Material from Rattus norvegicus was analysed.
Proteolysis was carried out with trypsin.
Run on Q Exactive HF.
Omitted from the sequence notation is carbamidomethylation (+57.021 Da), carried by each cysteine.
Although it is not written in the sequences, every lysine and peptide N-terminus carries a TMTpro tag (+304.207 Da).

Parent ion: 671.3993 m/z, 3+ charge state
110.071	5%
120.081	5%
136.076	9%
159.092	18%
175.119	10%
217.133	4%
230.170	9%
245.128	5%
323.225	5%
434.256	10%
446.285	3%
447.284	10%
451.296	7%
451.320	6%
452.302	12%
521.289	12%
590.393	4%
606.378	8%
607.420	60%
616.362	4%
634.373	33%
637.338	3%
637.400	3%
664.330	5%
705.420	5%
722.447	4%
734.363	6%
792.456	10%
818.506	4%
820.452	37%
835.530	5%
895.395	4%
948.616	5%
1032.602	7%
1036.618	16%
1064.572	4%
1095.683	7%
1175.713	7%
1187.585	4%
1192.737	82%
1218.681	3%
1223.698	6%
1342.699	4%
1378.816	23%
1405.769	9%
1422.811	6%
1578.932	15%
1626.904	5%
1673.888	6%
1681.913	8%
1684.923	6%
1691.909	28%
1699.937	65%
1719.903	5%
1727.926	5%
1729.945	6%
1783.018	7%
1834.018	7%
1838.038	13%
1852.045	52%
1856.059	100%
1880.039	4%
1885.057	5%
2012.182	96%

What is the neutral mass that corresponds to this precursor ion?
2011.176 Da, which is the difference m/z − 1.00728 multiplied by 3.

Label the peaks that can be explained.
ion	m/z
y1+	175.119
y2+	607.420
y3+	722.447
y4+	835.530
y5+	948.616
y6+	1095.683
y7+	1192.737
y8+	1378.816
y10+	1578.932
b1+	434.256
b2+	521.289
b3+	634.373
b4+	820.452
b6+	1064.572
b9+	1405.769
y2-NH3+	590.393
y3-NH3+	705.420
y4-NH3+	818.506
y7-NH3+	1175.713
b3-H2O+	616.362
a3+	606.378
a4+	792.456
prec+	2012.182
internal PF-CO	217.133
internal PF	245.128
immonium F	120.081
immonium W	159.092

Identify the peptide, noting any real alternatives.
ESLWPFLIDKR
Certainty: 0.99
Competing matches: nothing close

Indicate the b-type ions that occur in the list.
b1, b2, b3, b4, b6 and b9.

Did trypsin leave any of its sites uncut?
The enzyme failed to cut after K10, giving a count of 1.